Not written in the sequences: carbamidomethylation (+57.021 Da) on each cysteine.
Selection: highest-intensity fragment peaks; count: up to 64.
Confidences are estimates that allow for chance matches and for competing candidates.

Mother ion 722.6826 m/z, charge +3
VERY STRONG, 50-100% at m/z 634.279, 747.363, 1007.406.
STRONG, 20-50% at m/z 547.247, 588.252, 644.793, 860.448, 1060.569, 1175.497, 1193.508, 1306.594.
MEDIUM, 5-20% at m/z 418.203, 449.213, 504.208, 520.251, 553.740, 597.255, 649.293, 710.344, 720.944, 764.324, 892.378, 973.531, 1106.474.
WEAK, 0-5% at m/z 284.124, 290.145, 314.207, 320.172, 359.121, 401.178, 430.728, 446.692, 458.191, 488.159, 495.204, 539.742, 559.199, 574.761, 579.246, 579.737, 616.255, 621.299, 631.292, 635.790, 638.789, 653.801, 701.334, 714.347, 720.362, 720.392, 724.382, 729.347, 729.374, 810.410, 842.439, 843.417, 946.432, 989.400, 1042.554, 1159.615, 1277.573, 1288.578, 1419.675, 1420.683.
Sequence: RYEAEDQDVSLLLSEQDR (prob. 99%)
Formula: C90H144N26O36
Calculated mass: 2165.0237 Da
Precursor error: +1.1 ppm
Order taken from the database: R1-Y2, D17-R18
Matched peaks:
- y5, 634.279
- y6, 747.363
- b8, 1007.406
- y7, 860.448
- b10-H2O, 1175.497
- y9, 1060.569
- b10-H2O 2+, 588.252
- b11, 1306.594
- y4, 547.247
- b11-H2O 2+, 644.793
- b10, 1193.508
- b5, 649.293
- b9, 1106.474
- b10 2+, 597.255
- y8, 973.531
- b6, 764.324
- b7, 892.378
- b9 2+, 553.740
- y3, 418.203
- b8 2+, 504.208
- b4, 520.251
- b3, 449.213
- b12 2+, 710.344
- internal-DQD, 359.121
- b12 isotope, 1420.683
- b12, 1419.675
- y6-H2O, 729.347
- b11 2+, 653.801
- internal-SLL, 314.207
- y9-H2O, 1042.554
- y7-NH3, 843.417
- b12-H2O 2+, 701.334
- a5, 621.299
- y2, 290.145
- b11-H2O, 1288.578
- y3-NH3, 401.178
- internal-EDQD, 488.159
- b2, 320.172
- y7-H2O, 842.439
- y7 2+, 430.728
- b8-H2O, 989.400
- b7 2+, 446.692
- b8-H2O 2+, 495.204
- internal-DQDV, 458.191

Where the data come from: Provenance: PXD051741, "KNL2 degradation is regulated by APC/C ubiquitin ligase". Biological source: Arabidopsis thaliana. The sample: extract: IgG bead affinity purification, in-gel tryptic digest. The digesting enzyme was trypsin. Instrument used: maXis.